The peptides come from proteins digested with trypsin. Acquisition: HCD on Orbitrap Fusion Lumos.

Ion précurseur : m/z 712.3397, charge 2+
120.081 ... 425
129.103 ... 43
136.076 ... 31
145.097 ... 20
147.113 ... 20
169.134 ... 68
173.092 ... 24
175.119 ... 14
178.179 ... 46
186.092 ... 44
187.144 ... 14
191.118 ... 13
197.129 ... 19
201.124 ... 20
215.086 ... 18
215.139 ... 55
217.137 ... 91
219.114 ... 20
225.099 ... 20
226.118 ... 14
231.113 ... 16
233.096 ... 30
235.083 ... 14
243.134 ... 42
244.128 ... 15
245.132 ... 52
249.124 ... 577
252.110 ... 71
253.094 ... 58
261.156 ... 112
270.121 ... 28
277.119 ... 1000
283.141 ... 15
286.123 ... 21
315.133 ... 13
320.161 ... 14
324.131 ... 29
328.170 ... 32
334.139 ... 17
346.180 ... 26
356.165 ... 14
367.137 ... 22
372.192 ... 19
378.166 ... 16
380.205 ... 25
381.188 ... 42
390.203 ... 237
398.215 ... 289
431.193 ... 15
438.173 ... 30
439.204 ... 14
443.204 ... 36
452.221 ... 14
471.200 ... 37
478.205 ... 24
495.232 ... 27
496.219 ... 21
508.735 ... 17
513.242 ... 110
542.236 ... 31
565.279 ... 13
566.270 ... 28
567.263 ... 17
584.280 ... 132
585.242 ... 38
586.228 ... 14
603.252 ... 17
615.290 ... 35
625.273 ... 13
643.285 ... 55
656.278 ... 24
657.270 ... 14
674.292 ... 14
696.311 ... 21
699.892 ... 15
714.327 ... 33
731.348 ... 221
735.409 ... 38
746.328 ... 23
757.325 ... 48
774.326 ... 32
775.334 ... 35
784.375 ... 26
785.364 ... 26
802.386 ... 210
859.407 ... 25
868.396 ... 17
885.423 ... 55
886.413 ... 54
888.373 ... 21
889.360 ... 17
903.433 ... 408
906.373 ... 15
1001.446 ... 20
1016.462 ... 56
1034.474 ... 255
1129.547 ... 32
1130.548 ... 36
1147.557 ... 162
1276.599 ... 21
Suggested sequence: FELMTAFADHNK
Confidence in the match: 0.99
Other possibilities: none
Modified residues: none | Calculated mass: 1422.6602 Da | Mass error: +3.3 ppm | Matched intensity: 83% | Cleavages seen: 11 of 11 | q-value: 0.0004 | Residues the ladder does not order: none
Identified fragments: y1 = 147.11 | y2 = 261.16 | y3 = 398.22 | y4 = 513.24 | y5 = 584.28 | y6 = 731.35 | y7 = 802.39 | y8 = 903.43 | y8++ = 452.22 | y9 = 1034.47 | y10 = 1147.56 | y11 = 1276.60 | b2 = 277.12 | b3 = 390.20 | y1-H2O = 129.10 | y2-NH3 = 244.13 | y3-H2O = 380.21 | y3-NH3 = 381.19 | y4-H2O = 495.23 | y4-NH3 = 496.22 | y5-H2O = 566.27 | y6-NH3 = 714.33 | y7-H2O = 784.38 | y7-NH3 = 785.36 | y8-H2O = 885.42 | y8-NH3 = 886.41 | y9-H2O = 1016.46 | y9-H2O++ = 508.74 | y10-H2O = 1129.55 | y10-H2O++ = 565.28 | b3-H2O = 372.19 | a2 = 249.12 | int TA-CO = 145.10 | int TA = 173.09 | int AF-CO = 191.12 | int MT-H2O = 215.09 | int EL-CO = 215.14 | int LM-CO = 217.14 | int AF = 219.11 | int DH-CO = 225.10 | int MT = 233.10 | int EL = 243.13 | int LM = 245.13 | int HN = 252.11 | int DH = 253.09 | int TAF = 320.16 | int ADH = 324.13 | int LMT-H2O = 328.17 | int FAD = 334.14 | int LMT = 346.18 | int DHN = 367.14 | int ADHN = 438.17 | int FADH = 471.20 | F immonium = 120.08 | y10-H2O iso1 = 1130.55